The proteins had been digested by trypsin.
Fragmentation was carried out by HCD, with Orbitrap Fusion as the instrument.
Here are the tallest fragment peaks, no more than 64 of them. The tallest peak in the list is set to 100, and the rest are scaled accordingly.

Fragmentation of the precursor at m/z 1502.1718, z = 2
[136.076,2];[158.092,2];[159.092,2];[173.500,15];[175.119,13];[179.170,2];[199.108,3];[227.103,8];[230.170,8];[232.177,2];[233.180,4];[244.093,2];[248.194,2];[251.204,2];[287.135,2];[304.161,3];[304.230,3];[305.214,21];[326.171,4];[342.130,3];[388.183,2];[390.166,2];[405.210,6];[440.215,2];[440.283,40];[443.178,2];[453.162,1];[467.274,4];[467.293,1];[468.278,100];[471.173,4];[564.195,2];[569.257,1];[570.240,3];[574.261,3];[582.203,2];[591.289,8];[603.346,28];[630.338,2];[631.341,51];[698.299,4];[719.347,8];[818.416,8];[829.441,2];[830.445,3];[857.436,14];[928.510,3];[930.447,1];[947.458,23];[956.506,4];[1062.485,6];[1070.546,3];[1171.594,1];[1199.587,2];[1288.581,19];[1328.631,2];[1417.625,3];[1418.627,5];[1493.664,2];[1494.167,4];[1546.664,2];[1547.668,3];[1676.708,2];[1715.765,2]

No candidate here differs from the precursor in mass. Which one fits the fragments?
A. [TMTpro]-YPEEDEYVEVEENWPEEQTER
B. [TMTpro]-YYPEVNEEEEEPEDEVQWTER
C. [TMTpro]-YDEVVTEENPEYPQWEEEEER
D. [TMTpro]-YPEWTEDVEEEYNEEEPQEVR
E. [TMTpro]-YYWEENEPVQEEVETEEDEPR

Option B: [TMTpro]-YYPEVNEEEEEPEDEVQWTER.

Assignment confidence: 0.99
Explained peaks:
468.278 → b1
631.341 → b2
440.283 → a1
603.346 → a2
947.458 → y7
305.214 → intact tag
1288.581 → y10
857.436 → b4
175.119 → y1
818.416 → y6
227.103 → internal PE
591.289 → y4
719.347 → y5
1062.485 → y8
405.210 → y3
1418.627 → y11 13C
956.506 → b5
1494.167 → precursor-NH3^2 13C
326.171 → internal PEV
698.299 → internal PEVNEE
471.173 → internal EPED
199.108 → internal PE-CO
928.510 → a5
342.130 → internal PED
1547.668 → y12 13C
1417.625 → y11
1070.546 → b6
304.161 → y2
570.240 → internal PEDEV
574.261 → y4-NH3
829.441 → a4
287.135 → y2-NH3
1199.587 → b7
136.076 → imm Y
158.092 → y1-NH3
440.215 → internal PEVN
390.166 → internal YPE
244.093 → internal NE
1715.765 → b11
388.183 → y3-NH3
1546.664 → y12
1493.664 → precursor-NH3^2
1328.631 → b8
159.092 → imm W
569.257 → internal PEVNE
1171.594 → a7